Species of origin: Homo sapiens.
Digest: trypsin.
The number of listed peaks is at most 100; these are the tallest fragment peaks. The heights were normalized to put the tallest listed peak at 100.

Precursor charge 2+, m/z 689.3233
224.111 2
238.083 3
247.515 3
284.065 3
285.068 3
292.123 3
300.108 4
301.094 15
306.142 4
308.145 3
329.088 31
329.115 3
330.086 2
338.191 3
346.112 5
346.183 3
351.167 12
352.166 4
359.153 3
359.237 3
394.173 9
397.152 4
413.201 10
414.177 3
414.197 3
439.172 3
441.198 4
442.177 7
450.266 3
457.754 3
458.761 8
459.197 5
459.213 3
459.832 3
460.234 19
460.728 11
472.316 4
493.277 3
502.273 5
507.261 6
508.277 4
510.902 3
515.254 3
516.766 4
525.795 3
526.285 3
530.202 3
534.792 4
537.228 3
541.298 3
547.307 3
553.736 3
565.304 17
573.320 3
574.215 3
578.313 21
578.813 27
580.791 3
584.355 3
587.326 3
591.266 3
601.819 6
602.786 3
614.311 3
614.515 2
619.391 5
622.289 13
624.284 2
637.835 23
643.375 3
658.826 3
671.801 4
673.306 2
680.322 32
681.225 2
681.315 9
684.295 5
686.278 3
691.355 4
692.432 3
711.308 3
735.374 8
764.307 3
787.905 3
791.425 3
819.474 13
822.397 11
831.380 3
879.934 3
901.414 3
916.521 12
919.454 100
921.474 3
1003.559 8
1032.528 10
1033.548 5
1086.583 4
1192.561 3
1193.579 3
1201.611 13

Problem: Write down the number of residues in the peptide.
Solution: A total of 11 residues.

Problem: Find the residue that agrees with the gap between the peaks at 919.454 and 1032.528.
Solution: Peak-to-peak difference 113.074; matches leucine or isoleucine (L/I), residue mass 113.084.

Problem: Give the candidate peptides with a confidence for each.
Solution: (cam)-QC(cam)LPSLDLSC(cam)K
Match confidence: 0.90

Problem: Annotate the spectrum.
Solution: y3+ = 394.173; y4+ = 507.261; y5+ = 622.289; y6+ = 735.374; y7+ = 822.397; y8+ = 919.454; y8++ = 460.234; y9+ = 1032.528; y9++ = 516.766; y10+ = 1192.561; b2+ = 346.112; b3+ = 459.197; b2-NH3+ = 329.088; b3-H2O+ = 441.198; b3-NH3+ = 442.177; p-H2O++ = 680.322; int PSLD = 413.201; int PSLDL = 526.285

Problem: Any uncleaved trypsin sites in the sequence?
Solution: No missed sites.

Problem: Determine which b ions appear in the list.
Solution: b2 and b3.

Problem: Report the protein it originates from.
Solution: DNA-dependent protein kinase catalytic subunit (PRKDC, P78527), residues 1498 to 1508.